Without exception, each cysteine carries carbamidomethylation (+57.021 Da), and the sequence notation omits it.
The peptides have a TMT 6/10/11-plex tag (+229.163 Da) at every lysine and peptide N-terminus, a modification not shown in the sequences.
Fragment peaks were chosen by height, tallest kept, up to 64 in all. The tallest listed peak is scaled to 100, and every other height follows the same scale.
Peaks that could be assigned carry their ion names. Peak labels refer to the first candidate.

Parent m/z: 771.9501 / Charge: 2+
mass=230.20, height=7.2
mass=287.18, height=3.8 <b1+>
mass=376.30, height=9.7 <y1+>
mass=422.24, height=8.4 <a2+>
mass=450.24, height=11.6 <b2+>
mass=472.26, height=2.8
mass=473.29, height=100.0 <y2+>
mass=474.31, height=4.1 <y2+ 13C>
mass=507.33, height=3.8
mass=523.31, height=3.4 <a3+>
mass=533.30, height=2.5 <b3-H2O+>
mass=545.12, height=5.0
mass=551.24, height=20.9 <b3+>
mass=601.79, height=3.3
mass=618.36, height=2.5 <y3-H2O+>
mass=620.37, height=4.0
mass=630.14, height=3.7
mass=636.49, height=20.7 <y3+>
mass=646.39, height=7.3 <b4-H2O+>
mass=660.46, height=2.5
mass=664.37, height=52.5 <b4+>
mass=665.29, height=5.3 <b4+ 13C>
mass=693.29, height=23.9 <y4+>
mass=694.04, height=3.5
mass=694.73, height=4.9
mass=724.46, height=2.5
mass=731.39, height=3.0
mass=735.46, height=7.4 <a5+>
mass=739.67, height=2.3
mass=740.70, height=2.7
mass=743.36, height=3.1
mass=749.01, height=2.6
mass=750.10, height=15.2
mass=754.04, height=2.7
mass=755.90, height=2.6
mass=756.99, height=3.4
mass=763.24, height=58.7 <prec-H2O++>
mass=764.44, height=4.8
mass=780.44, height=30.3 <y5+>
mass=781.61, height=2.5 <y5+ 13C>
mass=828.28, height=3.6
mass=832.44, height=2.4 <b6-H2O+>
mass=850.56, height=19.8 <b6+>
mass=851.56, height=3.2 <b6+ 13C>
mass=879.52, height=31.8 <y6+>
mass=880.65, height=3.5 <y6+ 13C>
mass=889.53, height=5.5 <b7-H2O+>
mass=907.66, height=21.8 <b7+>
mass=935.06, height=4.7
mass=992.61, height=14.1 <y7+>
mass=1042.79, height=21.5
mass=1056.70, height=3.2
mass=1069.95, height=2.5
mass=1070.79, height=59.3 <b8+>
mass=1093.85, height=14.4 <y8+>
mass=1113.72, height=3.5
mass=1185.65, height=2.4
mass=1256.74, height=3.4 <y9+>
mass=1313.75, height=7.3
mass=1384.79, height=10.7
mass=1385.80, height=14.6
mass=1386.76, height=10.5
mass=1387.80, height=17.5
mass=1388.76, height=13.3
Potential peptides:
1) GYTLVSGYPK (99%)
Elemental formula: C67[13C]8H117N13[15N]2O19
Theoretical neutral mass: 1541.8859 Da
Precursor error: -0.2 ppm
Source protein: Hemopexin (HPX, P02790)
Location: 334-343
Species: Homo sapiens
Observed mass: 1541.886 Da
Cleavage: one end was not made by the enzyme
Order not fixed by the main ion series: none

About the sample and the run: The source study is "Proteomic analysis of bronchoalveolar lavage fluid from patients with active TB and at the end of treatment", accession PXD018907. Species sampled: Homo sapiens. Experimental condition: material: bronchoalveolar lavage fluid supernatant; mixed groups: active TB pretreatment and end of treatment in one TMT set; extract: albumin and IgG depleted, C18 StageTip fractionated peptides; fraction: fraction 8. Proteolysis was carried out with trypsin. These are CID spectra acquired on Orbitrap Fusion Lumos. Fragment tolerance: 0.5 m/z.